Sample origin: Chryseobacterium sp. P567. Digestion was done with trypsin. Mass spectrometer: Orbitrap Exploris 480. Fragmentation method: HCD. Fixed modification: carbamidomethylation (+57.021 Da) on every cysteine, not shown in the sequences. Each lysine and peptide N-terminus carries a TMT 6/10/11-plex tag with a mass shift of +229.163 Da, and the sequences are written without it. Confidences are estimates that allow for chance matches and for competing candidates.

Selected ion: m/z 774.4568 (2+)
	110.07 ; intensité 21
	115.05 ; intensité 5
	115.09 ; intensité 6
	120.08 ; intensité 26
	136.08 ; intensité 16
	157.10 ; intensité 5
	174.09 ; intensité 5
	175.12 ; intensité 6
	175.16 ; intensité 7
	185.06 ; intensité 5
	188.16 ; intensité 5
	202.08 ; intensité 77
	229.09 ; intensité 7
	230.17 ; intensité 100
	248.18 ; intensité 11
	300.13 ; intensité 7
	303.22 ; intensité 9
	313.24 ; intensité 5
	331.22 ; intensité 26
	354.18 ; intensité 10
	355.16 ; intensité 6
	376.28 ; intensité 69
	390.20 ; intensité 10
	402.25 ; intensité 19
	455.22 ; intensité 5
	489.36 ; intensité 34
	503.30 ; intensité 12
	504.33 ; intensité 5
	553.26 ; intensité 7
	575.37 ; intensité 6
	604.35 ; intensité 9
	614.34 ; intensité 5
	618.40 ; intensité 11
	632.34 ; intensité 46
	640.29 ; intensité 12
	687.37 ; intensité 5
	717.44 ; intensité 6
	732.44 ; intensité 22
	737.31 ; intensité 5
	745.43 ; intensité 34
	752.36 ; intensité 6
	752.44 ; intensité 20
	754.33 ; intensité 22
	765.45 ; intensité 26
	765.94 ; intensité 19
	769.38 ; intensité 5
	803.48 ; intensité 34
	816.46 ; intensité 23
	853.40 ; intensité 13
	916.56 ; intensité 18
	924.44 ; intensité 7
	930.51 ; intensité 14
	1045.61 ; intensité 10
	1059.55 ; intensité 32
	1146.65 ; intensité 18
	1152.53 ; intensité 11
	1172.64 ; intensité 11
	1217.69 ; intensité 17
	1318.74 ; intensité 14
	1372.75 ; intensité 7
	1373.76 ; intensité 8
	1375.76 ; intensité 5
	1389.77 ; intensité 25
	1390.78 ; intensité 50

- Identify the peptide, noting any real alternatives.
  TATEIANELK
Confidence: 99%

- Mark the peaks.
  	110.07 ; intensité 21 none
	115.05 ; intensité 5 none
	115.09 ; intensité 6 none
	120.08 ; intensité 26 none
	136.08 ; intensité 16 none
	157.10 ; intensité 5 none
	174.09 ; intensité 5 none
	175.12 ; intensité 6 none
	175.16 ; intensité 7 none
	185.06 ; intensité 5 none
	188.16 ; intensité 5 none
	202.08 ; intensité 77 none
	229.09 ; intensité 7 none
	230.17 ; intensité 100 tag ion
	248.18 ; intensité 11 none
	300.13 ; intensité 7 none
	303.22 ; intensité 9 a1
	313.24 ; intensité 5 none
	331.22 ; intensité 26 b1
	354.18 ; intensité 10 none
	355.16 ; intensité 6 none
	376.28 ; intensité 69 y1
	390.20 ; intensité 10 none
	402.25 ; intensité 19 b2
	455.22 ; intensité 5 none
	489.36 ; intensité 34 y2
	503.30 ; intensité 12 b3
	504.33 ; intensité 5 none
	553.26 ; intensité 7 none
	575.37 ; intensité 6 none
	604.35 ; intensité 9 a4
	614.34 ; intensité 5 b4-H2O
	618.40 ; intensité 11 y3
	632.34 ; intensité 46 b4
	640.29 ; intensité 12 none
	687.37 ; intensité 5 none
	717.44 ; intensité 6 a5
	732.44 ; intensité 22 y4
	737.31 ; intensité 5 none
	745.43 ; intensité 34 b5
	752.36 ; intensité 6 none
	752.44 ; intensité 20 none
	754.33 ; intensité 22 none
	765.45 ; intensité 26 prec-H2O++
	765.94 ; intensité 19 prec-NH3++
	769.38 ; intensité 5 none
	803.48 ; intensité 34 y5
	816.46 ; intensité 23 b6
	853.40 ; intensité 13 none
	916.56 ; intensité 18 y6
	924.44 ; intensité 7 none
	930.51 ; intensité 14 b7
	1045.61 ; intensité 10 y7
	1059.55 ; intensité 32 b8
	1146.65 ; intensité 18 y8
	1152.53 ; intensité 11 none
	1172.64 ; intensité 11 b9
	1217.69 ; intensité 17 y9
	1318.74 ; intensité 14 none
	1372.75 ; intensité 7 none
	1373.76 ; intensité 8 none
	1375.76 ; intensité 5 none
	1389.77 ; intensité 25 none
	1390.78 ; intensité 50 none

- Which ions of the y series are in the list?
  y1, y2, y3, y4, y5, y6, y7, y8 and y9.

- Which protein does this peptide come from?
  4Fe-4S dicluster domain-containing protein (EU348_18225, A0A411DRM4, Chryseobacterium indologenes), residues 322 to 331 (shared; other genes: 2).